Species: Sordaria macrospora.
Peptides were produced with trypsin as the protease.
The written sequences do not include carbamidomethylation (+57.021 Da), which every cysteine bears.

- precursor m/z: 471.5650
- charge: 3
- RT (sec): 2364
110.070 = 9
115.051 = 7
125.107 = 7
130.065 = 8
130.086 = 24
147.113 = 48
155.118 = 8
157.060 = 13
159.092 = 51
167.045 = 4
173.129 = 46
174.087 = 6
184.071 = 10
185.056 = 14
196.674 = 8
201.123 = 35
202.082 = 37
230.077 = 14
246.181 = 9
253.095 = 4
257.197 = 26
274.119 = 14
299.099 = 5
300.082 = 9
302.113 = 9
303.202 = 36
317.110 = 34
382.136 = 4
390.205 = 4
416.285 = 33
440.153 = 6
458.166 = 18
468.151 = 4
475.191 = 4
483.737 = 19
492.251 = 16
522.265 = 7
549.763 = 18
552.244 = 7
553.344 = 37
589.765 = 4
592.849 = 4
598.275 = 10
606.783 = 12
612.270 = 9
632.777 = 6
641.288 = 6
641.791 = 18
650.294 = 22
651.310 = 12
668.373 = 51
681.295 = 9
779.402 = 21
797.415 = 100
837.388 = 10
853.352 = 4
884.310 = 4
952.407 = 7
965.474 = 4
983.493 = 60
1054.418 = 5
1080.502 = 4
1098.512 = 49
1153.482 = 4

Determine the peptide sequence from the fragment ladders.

A neutral mass of 1411.673 Da follows from the precursor at m/z 471.5650 with charge 3+.

y ladder as read from the C-terminus, with water plus a proton (19.018) as the base:
y1 147.113: +128.095 = K
y2 246.181: +99.068 = V
y3 303.202: +57.021 = G
y4 416.285: +113.083 = L/I
y5 553.344: +137.059 = H
y6 668.373: +115.029 = D
y7 797.415: +129.042 = E
y8 983.493: +186.078 = W
y9 1098.512: +115.019 = D
From the last y ion up to MH+: 314.17 = a gap that could be K + W

Putting the steps together: {314.17}DWEDHLGVK. This is not a full sequence. Any L could be I.

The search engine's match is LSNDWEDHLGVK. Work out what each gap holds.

Gap 314.17 -> LSN (314.159)
Total: 1411.673 Da calculated, 1411.673 Da from the precursor.

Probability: 99%
Annotation: 110.070 = imm H | 130.086 = y1-NH3 | 147.113 = y1 | 159.092 = imm W | 173.129 = a2 | 174.087 = internal SN-CO | 184.071 = internal SN-H2O | 201.123 = b2 | 202.082 = internal SN | 230.077 = internal ND | 246.181 = y2 | 274.119 = internal DW-CO | 299.099 = internal SND-H2O | 302.113 = internal DW | 303.202 = y3 | 317.110 = internal SND | 382.136 = internal EDH | 390.205 = y7-H2O++ | 416.285 = y4 | 483.737 = y8-NH3++ | 492.251 = y8++ | 549.763 = y9++ | 553.344 = y5 | 598.275 = y10-NH3++ | 606.783 = y10++ | 641.791 = y11-NH3++ | 650.294 = y11++ | 668.373 = y6 | 779.402 = y7-H2O | 797.415 = y7 | 965.474 = y8-H2O | 983.493 = y8 | 1080.502 = y9-H2O | 1098.512 = y9